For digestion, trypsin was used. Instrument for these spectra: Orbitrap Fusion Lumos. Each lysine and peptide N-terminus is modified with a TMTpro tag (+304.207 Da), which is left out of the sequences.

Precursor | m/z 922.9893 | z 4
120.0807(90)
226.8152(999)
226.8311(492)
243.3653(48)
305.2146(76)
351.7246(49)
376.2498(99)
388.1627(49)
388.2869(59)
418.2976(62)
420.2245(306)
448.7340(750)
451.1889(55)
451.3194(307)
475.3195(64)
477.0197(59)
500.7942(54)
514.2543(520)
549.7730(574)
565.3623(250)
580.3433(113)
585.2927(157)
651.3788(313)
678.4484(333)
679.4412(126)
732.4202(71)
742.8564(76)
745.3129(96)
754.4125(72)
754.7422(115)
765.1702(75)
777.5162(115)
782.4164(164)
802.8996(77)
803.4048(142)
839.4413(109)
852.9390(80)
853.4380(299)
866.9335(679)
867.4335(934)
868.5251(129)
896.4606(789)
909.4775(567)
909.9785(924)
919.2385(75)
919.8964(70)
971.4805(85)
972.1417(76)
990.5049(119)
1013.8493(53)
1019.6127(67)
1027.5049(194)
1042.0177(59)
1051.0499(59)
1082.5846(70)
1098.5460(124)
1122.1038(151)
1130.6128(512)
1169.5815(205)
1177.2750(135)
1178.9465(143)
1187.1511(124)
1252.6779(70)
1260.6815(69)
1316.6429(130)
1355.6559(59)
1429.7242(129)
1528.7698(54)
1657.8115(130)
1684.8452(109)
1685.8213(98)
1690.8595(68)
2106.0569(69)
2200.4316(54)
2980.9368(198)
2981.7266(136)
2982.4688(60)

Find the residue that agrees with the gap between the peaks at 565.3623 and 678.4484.
The gap amounts to 113.0861; the matching residue is leucine or isoleucine (L/I) at residue mass 113.0841.

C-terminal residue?
The residue is lysine (K).

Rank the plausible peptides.
  GAFAMGGMAAFIPSKDEEHNNQVLNK 0.99

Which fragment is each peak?
451.3194 y1+ | 565.3623 y2+ | 678.4484 y3+ | 777.5162 y4+ | 1019.6127 y6+ | 1130.6128 y14++ | 1187.1511 y15++ | 1260.6815 y16++ | 580.3433 b3+ | 651.3788 b4+ | 782.4164 b5+ | 839.4413 b6+ | 896.4606 b7+ | 1027.5049 b8+ | 1098.5460 b9+ | 1169.5815 b10+ | 1316.6429 b11+ | 1429.7242 b12+ | 971.4805 b22+++ | 1122.1038 y14-NH3++ | 732.4202 int PSKD | 990.5049 int PSKDEE | 120.0807 imm F | 305.2146 intact tag

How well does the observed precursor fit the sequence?
A theoretical m/z of 922.9904 puts the error at -1.1 ppm.

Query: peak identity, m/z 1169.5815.
The ion b10+ gives the peak at m/z 1169.5815; it corresponds to the first 10 residues (GAFAMGGMAA), charge 1+.

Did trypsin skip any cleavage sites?
The number of missed sites is 1: after K15.

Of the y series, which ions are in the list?
y1, y2, y3, y4, y6, y14, y15 and y16.